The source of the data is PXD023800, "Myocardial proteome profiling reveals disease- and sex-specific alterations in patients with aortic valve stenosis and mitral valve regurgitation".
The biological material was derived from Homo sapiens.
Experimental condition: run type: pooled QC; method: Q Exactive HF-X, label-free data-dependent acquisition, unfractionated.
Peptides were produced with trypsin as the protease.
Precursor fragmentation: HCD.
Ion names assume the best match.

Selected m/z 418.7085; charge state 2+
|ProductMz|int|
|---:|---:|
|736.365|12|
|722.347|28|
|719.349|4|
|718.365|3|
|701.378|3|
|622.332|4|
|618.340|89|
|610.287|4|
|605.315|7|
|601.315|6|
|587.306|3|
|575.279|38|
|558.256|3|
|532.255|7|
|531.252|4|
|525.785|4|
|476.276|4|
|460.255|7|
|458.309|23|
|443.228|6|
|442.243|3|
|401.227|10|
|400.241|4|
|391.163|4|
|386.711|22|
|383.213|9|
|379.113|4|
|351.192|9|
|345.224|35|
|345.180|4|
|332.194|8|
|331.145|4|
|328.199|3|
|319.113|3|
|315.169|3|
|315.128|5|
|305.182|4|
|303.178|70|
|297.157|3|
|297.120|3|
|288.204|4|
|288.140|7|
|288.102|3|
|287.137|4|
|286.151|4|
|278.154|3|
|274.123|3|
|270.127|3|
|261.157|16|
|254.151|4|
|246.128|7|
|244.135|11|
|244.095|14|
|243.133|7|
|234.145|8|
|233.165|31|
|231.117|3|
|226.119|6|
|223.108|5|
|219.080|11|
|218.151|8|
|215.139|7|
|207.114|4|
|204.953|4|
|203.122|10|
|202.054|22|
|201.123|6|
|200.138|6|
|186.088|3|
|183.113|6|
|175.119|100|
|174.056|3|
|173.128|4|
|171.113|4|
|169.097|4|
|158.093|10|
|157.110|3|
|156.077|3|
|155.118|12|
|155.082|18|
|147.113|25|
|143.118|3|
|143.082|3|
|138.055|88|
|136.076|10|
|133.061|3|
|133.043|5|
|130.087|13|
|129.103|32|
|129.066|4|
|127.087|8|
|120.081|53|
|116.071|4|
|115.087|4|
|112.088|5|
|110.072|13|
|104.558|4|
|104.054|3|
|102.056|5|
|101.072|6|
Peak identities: y1 +R at 175.119 | y2 +L at 288.204 | y3 +G at 345.224 | y4 +I at 458.309 | y5 +C(+57.02) at 618.340 | b2 +AM(+15.99) at 219.080 | b3 +C(+57.02) at 379.113 | y1-H2O at 157.110 | y1-NH3 at 158.093 | y3-NH3 at 328.199 | y5-NH3 at 601.315 | y6-CH4SO at 701.378 | b2-CH4SO at 155.082 | precursor-CH4SO²⁺ at 386.711 | int(C(+57.02)IG) at 331.145 | imm(M) at 104.054 | imm(R-NH3) at 112.088 | imm(C(cam)) at 133.043
Call: AM(+15.99)C(+57.02)IGLR
Confidence: fairly high
Also possible: none found
Mods: oxidation on M2 and carbamidomethylation on C3 | Molecular formula: C33H61N11O10S2 | Mass error: -2.4 ppm | Cleavages seen: 5 of 6 | Observed mass: 835.402 Da | Order not fixed by the main ion series: A1-M2